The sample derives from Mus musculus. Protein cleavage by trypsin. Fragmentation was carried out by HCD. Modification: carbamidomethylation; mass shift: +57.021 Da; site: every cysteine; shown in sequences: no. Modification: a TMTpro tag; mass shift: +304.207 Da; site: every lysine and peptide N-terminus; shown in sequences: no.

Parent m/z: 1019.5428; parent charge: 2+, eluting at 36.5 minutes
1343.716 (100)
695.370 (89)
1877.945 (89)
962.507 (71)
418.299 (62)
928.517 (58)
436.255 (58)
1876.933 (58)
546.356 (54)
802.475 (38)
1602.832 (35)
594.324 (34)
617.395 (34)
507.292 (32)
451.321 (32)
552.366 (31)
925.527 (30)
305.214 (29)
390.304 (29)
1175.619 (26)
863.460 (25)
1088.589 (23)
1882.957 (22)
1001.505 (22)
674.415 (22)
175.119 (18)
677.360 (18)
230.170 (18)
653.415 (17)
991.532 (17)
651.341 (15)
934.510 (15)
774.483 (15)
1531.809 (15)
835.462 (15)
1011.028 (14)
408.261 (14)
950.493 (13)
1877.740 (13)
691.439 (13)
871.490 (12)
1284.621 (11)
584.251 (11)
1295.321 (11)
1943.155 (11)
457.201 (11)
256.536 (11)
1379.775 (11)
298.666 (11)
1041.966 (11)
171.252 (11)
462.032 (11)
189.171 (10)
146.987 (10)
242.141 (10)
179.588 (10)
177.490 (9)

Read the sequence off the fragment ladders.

The uncharged mass of the precursor at m/z 1019.5428 (2+) is 2037.071 Da.

Series: y; read from: C-terminus; start: water plus a proton (19.018):
y1 451.321: +432.303 = K(+304.21)
y2 552.366: +101.045 = T
y3 653.415: +101.049 = T
y(n) 925.527: +272.112 = a gap of unknown composition
y(n) 1088.589: +163.062 = Y
y(n) 1175.619: +87.030 = S
y(n) 1343.716: +168.097 = a gap (could be A + P, in either order)
y(n) 1602.832: +259.116 = a gap (could be C(+57.02) + V, or M + Q, in either order)
Whole peptide (MH+) minus the last y ion: 435.25 = M with the terminal +304.21

b series, read from the N-terminus, starting from a proton (1.007):
b1 436.255: +435.248 = M with the terminal +304.21
b2 507.292: +71.037 = A
b3 594.324: +87.032 = S
b4 695.370: +101.046 = T
b6 863.460: +168.090 = a gap (could be A + P, in either order)
b7 950.493: +87.033 = S
b(n) 1284.621: +334.128 = a gap of unknown composition

Given the precursor mass, the b ion at 1284.621 and the y ion at 925.527 break bonds that are 171.06 apart: a gap (could be G + N, in either order)
Given the precursor mass, the b ion at 1284.621 and the y ion at 653.415 break bonds that are 101.05 apart: T

That gives MAST<168.090>SY<171.06>TTTK; these steps do not settle the rest.

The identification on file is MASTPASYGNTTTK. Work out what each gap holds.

168.090 Da is PA, whose residues add up to 168.090.
171.06 Da is GN, whose residues add up to 171.064.
Its calculated mass is 2037.070 Da, and the precursor gives 2037.071.

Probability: 99%
Fragment annotation:
tag ion	305.21
a(1)	408.26
b(1)	436.26
y(1)	451.32
b(2)	507.29
y(2)	552.37
b(3)	594.32
y(3)	653.42
b(4)-H2O	677.36
b(4)	695.37
a(6)	835.46
b(6)	863.46
y(6)	925.53
b(7)	950.49
precursor-NH3(2+)	1011.03
y(7)	1088.59
y(8)	1175.62
b(10)	1284.62
y(10)	1343.72
y(13)	1602.83